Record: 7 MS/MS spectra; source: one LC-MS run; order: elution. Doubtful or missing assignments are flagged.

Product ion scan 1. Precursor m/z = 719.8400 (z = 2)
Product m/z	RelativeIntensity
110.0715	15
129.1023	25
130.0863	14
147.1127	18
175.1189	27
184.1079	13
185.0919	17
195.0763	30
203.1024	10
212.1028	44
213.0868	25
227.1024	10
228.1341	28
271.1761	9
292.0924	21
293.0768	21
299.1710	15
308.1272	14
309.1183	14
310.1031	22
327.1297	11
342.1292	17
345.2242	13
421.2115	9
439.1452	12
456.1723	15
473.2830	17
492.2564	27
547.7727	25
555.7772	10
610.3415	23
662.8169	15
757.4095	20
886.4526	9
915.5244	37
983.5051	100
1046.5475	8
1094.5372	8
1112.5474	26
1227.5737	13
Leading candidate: no reliable match

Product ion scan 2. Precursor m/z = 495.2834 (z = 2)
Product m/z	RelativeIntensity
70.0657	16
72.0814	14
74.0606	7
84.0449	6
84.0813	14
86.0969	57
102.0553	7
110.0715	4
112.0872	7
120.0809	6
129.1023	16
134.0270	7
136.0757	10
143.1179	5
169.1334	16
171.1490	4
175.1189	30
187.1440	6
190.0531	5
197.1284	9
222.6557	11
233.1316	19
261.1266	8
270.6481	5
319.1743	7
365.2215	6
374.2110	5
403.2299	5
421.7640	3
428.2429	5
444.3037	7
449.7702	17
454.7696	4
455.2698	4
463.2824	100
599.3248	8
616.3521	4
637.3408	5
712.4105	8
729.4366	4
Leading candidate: M[Oxidation]LLGDLRR
Estimated confidence: 85%
Chemical formula: C41H76N14O12S
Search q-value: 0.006
Protein's organism: Methanothermobacter thermautotrophicus
Annotation:
| m/z | ion |
|---|---|
| 175.1189 | y1 |
| 444.3037 | y3 |
| 616.3521 | y5 |
| 729.4366 | y6 |
| 365.2215 | y6++ |
| 421.7640 | y7++ |
| 261.1266 | b2 |
| 374.2110 | b3 |
| 599.3248 | y5-NH3 |
| 712.4105 | y6-NH3 |
| 197.1284 | b2-CH4SO |
| 233.1316 | a2 |
| 463.2824 | p-CH4SO++ |
| 86.0969 | L/I immonium |
| 112.0872 | R-NH3 immonium |

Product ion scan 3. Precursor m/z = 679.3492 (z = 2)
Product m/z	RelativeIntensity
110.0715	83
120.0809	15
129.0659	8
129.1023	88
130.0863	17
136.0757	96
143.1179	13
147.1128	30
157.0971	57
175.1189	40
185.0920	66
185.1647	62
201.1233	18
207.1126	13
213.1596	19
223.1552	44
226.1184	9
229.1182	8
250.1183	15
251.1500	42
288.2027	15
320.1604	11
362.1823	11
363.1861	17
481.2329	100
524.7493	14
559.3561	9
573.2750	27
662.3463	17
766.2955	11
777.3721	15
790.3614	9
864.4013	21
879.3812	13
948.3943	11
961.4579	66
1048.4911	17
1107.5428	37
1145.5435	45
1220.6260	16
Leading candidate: HLENNESFVIR
Estimated confidence: 75%
Annotation:
| m/z | ion |
|---|---|
| 175.1189 | y1 |
| 288.2027 | y2 |
| 1107.5428 | y9 |
| 1220.6260 | y10 |
| 251.1500 | b2 |
| 362.1823 | b3-H2O |
| 223.1552 | a2 |
| 110.0715 | H immonium |
| 120.0809 | F immonium |

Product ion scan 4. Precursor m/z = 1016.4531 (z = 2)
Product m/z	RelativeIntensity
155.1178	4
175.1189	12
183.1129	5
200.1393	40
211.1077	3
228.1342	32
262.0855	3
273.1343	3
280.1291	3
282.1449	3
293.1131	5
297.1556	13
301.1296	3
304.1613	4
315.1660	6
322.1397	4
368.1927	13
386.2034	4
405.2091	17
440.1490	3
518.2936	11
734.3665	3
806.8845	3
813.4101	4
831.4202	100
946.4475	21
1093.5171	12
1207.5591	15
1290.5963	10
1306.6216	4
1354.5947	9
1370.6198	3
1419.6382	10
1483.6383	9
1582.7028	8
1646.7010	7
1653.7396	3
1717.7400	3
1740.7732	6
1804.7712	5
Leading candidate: unknown

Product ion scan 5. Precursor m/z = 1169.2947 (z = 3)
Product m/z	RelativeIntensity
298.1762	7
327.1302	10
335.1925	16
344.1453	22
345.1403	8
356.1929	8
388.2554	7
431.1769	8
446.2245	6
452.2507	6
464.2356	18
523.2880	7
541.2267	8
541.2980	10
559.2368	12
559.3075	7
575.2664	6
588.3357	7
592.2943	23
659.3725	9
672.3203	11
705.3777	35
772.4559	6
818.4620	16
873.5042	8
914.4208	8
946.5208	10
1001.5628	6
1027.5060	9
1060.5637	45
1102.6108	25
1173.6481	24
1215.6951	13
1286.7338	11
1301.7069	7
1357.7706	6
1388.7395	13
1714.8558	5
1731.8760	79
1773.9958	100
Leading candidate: not identified

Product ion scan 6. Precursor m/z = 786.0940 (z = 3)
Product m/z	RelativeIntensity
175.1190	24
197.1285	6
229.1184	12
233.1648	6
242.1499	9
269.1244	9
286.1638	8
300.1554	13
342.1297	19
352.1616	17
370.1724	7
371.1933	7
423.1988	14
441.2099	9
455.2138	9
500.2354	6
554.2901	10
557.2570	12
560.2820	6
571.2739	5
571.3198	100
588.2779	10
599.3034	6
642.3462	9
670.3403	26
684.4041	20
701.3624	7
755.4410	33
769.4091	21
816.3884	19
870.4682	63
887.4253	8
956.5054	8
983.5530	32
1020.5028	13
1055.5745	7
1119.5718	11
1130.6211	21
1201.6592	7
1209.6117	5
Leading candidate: no peptide assigned

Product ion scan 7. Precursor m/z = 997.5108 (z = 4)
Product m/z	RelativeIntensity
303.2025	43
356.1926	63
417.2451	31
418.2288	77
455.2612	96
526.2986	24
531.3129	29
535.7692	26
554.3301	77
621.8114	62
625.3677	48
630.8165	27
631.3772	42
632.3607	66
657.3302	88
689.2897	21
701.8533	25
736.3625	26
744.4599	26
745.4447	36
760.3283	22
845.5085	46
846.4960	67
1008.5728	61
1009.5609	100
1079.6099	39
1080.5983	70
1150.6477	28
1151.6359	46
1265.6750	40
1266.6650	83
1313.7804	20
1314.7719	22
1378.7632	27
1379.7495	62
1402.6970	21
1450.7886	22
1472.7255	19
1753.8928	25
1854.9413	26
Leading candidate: no confident match

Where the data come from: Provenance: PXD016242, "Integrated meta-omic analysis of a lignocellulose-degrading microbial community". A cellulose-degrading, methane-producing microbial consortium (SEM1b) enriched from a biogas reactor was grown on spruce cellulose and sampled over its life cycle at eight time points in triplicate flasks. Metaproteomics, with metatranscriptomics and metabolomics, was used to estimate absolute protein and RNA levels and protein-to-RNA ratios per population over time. Experimental condition: organism: SEM1b microbial consortium (Ruminiclostridium thermocellum, Coprothermobacter proteolyticus, Methanothermobacter thermautotrophicus and others); material: cells from culture; medium: spruce cellulose medium; time: 23 h. Digested with trypsin. Instrument = Q Exactive; fragmentation = HCD.